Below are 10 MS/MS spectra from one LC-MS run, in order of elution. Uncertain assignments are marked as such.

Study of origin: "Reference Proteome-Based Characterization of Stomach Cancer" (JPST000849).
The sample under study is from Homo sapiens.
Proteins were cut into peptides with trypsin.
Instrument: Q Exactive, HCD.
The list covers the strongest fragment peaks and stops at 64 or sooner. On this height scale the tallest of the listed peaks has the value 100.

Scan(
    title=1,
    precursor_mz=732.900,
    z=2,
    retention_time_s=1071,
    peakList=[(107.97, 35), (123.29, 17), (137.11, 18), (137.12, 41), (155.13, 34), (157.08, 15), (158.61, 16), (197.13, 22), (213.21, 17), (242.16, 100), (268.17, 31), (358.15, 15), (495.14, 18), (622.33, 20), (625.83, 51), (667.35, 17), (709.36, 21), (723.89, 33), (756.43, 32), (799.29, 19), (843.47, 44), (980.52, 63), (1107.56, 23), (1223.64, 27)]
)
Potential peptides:
1. ITAAQHSVTGSAVSK(+8) 90%
Cleavages seen: 6 of 14
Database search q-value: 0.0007
Source protein: Phosphatidylinositol-binding clathrin assembly protein (PICALM, Q13492)
Residues the ladder does not order: I1-T2, A3-Q5, V8-V13
What each peak is:
155.13 → y1
242.16 → y2
756.43 → y8
843.47 → y9
980.52 → y10
625.83 → y13²⁺
622.33 → b6
709.36 → b7
1223.64 → b13
137.12 → y1-H2O
667.35 → y14-H2O²⁺
197.13 → b2-H2O
268.17 → b3-H2O
1107.56 → b12-NH3
723.89 → p-H2O²⁺

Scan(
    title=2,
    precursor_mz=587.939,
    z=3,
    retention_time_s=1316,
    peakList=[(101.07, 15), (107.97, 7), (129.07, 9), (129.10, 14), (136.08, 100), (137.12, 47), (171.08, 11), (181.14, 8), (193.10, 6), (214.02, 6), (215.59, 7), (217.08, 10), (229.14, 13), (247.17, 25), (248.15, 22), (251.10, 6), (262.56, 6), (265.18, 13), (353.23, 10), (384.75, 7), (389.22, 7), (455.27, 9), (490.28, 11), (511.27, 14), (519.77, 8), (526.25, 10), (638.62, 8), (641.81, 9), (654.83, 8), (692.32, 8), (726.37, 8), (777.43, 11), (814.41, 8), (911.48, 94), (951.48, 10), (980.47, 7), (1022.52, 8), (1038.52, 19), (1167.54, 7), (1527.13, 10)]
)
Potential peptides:
1. AGYSTDESSSSSLHATR(+6) 99%
Cleavages seen: 9 of 16
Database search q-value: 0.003
Source protein: RNA-binding protein FXR2 (FXR2, P51116)
Residues the ladder does not order: A1-G2, Y3-S4, D6-E7, S11-L13, A15-T16
What each peak is:
181.14 → y1
353.23 → y3
490.28 → y4
777.43 → y7
389.22 → y7²⁺
951.48 → y9
1038.52 → y10
519.77 → y10²⁺
641.81 → y12²⁺
692.32 → y13²⁺
129.07 → b2
101.07 → a2
136.08 → Y immonium

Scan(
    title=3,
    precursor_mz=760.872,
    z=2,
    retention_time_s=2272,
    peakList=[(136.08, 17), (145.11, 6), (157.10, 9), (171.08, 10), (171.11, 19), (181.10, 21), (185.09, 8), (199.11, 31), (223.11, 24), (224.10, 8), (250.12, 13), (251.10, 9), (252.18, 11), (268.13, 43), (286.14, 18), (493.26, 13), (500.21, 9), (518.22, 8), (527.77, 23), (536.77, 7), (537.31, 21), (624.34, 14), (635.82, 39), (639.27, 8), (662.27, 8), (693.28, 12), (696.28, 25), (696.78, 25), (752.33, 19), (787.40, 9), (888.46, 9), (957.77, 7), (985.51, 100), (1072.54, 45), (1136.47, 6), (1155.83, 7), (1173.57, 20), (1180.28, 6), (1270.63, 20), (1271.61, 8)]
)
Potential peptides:
1. YSPTSPTYSPTSPK(+8) 99%
Cleavages seen: 9 of 13
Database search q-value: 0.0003
Source protein: DNA-directed RNA polymerase II subunit RPB1 (POLR2A, P24928)
Residues the ladder does not order: Y1-S2, P10-S12, P13-K14
What each peak is:
252.18 → y2
537.31 → y5
624.34 → y6
787.40 → y7
888.46 → y8
985.51 → y9
493.26 → y9²⁺
1072.54 → y10
536.77 → y10²⁺
1173.57 → y11
1270.63 → y12
635.82 → y12²⁺
251.10 → b2
527.77 → y10-H2O²⁺
518.22 → b5-H2O
223.11 → a2
157.10 → int. SP-CO
171.11 → int. PT-CO
181.10 → int. PT-H2O
185.09 → int. SP
199.11 → int. PT
268.13 → int. SPT-H2O
286.14 → int. SPT
136.08 → Y immonium

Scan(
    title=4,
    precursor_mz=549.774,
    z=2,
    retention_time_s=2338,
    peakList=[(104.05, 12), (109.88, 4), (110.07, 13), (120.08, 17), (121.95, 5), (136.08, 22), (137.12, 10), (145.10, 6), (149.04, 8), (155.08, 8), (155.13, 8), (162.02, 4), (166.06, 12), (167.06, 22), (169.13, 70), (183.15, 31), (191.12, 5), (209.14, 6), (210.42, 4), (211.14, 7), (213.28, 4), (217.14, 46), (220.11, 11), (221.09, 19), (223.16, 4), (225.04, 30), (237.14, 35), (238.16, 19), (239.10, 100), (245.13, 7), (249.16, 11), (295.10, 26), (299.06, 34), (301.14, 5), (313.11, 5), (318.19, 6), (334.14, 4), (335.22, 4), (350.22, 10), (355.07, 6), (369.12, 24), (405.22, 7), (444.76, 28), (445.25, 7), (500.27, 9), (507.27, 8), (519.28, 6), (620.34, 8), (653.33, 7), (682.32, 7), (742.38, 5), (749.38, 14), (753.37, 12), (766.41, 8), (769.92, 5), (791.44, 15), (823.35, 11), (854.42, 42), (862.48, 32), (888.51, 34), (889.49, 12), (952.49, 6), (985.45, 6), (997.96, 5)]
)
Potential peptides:
1. LMTAYNSYK(+8) 99%
Cleavages seen: 8 of 8
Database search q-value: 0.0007
Source protein: Protein sel-1 homolog 1 (SEL1L, Q9UBV2)
Residues the ladder does not order: none
What each peak is:
155.13 → y1
318.19 → y2
405.22 → y3
519.28 → y4
682.32 → y5
753.37 → y6
854.42 → y7
985.45 → y8
245.13 → b2
137.12 → y1-H2O
217.14 → a2
104.05 → M immonium
136.08 → Y immonium

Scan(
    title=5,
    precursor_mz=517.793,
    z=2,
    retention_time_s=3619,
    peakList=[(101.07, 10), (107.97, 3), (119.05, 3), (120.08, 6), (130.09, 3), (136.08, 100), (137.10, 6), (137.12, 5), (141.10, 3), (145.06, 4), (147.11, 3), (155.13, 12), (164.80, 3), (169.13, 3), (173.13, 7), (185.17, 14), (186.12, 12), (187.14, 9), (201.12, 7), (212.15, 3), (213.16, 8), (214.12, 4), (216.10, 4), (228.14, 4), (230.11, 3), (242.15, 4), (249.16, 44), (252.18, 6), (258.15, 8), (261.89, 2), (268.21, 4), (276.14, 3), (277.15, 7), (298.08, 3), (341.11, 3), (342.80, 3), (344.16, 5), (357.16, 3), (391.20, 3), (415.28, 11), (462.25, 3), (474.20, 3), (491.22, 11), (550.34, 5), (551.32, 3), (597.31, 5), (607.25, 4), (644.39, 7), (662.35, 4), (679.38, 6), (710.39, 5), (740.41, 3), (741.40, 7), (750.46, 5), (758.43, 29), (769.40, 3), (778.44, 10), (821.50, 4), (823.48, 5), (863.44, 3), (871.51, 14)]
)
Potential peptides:
1. YLNTQFIK(+8) 99%
Cleavages seen: 6 of 7
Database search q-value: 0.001
Source protein: Cullin-2 (CUL2, Q13617)
Residues the ladder does not order: T4-Q5
What each peak is:
155.13 → y1
268.21 → y2
415.28 → y3
644.39 → y5
758.43 → y6
871.51 → y7
277.15 → b2
391.20 → b3
137.12 → y1-H2O
740.41 → y6-H2O
741.40 → y6-NH3
863.44 → b7-NH3
249.16 → a2
216.10 → int. NT
228.14 → int. LN
230.11 → int. TQ
276.14 → int. QF
344.16 → int. NTQ
491.22 → int. NTQF
101.07 → Q immonium
120.08 → F immonium
136.08 → Y immonium

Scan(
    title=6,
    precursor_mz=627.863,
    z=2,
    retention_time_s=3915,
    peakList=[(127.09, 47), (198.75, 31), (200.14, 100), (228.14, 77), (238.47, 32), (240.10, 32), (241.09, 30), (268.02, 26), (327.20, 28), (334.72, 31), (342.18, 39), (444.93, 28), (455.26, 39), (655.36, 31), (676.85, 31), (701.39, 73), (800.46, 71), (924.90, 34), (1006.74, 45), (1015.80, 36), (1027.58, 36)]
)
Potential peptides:
1. NLNLVSSTASIK(+8) 80%
What each peak is:
701.39 → y7
800.46 → y8
1027.58 → y10
228.14 → b2
342.18 → b3
455.26 → b4
200.14 → a2
327.20 → int. NLV

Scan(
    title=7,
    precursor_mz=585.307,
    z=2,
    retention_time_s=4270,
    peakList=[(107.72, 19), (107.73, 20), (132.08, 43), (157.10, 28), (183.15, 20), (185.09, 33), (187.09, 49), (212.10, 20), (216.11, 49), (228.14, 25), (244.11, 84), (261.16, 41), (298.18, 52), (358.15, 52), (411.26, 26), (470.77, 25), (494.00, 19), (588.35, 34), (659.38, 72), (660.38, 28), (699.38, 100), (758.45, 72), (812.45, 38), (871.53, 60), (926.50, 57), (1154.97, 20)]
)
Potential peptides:
1. GWNILTNSEK(+8) 55%
What each peak is:
699.38 → y6
812.45 → y7
926.50 → y8
244.11 → b2
358.15 → b3
216.11 → a2

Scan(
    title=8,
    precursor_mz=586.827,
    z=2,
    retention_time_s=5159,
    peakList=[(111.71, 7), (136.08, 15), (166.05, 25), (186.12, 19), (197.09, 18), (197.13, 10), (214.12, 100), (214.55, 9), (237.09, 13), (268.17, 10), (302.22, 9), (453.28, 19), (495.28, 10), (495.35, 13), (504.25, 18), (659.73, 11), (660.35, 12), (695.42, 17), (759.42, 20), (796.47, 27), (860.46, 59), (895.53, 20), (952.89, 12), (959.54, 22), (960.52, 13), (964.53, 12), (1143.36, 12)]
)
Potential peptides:
1. VNVTVRPGLAM(ox) 99%
Cleavages seen: 7 of 10
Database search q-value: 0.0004
Residues the ladder does not order: V1-N2, P7-L9
What each peak is:
166.05 → y1
237.09 → y2
504.25 → y5
660.35 → y6
759.42 → y7
860.46 → y8
959.54 → y9
214.12 → b2
695.42 → y7-CH4SO
796.47 → y8-CH4SO
197.09 → b2-NH3
186.12 → a2
268.17 → int. PGL

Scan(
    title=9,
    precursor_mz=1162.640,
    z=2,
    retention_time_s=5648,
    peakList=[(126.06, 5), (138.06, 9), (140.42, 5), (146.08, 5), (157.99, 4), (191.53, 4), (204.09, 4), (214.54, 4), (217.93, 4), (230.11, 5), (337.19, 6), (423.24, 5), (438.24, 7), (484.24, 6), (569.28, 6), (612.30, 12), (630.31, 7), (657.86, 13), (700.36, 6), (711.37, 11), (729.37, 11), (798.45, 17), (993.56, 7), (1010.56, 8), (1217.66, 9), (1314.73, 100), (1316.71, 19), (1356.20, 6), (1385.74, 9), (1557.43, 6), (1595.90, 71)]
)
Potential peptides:
1. EGTLTQVPLAPPPPGAPPSPAPAR(+6) 90%
Cleavages seen: 6 of 23
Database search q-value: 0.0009
Source protein: Protein PRRC2A (PRRC2A, P48634)
Residues the ladder does not order: E1-Q6, P8-L9, P12-A16, P17-R24
What each peak is:
798.45 → y8
1217.66 → y13
1314.73 → y14
657.86 → y14²⁺
1385.74 → y15
1595.90 → y17
630.31 → b6
729.37 → b7
1010.56 → b10
484.24 → b5-H2O
612.30 → b6-H2O
711.37 → b7-H2O
230.11 → int. TQ
337.19 → int. PAPA

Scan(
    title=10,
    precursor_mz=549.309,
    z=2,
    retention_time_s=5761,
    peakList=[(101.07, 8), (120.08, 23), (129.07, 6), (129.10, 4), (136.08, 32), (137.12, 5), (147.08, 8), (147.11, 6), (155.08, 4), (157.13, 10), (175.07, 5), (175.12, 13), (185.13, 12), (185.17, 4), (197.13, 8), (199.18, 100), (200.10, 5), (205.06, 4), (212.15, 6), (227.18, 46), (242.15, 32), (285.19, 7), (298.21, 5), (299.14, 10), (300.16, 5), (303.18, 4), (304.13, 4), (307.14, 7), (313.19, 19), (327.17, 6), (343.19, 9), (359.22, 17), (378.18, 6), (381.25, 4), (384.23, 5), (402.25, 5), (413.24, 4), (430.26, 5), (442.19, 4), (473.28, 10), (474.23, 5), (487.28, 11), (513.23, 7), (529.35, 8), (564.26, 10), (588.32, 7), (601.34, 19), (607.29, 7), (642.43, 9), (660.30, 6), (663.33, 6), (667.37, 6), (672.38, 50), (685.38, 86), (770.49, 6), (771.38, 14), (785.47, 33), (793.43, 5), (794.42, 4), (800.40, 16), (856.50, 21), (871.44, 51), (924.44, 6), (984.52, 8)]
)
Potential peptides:
1. LLADPTGAFGK(+8) 99%
Cleavages seen: 9 of 10
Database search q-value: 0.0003
Source protein: Peroxiredoxin-5, mitochondrial (PRDX5, P30044)
Residues the ladder does not order: G10-K11
What each peak is:
212.15 → y2
359.22 → y3
430.26 → y4
487.28 → y5
588.32 → y6
685.38 → y7
343.19 → y7²⁺
800.40 → y8
871.44 → y9
984.52 → y10
227.18 → b2
298.21 → b3
413.24 → b4
137.12 → y1-H2O
667.37 → y7-H2O
199.18 → a2
101.07 → int. GA-CO
129.07 → int. GA
157.13 → int. LA-CO
185.13 → int. LA
300.16 → int. LAD
327.17 → int. PTGA
474.23 → int. PTGAF
120.08 → F immonium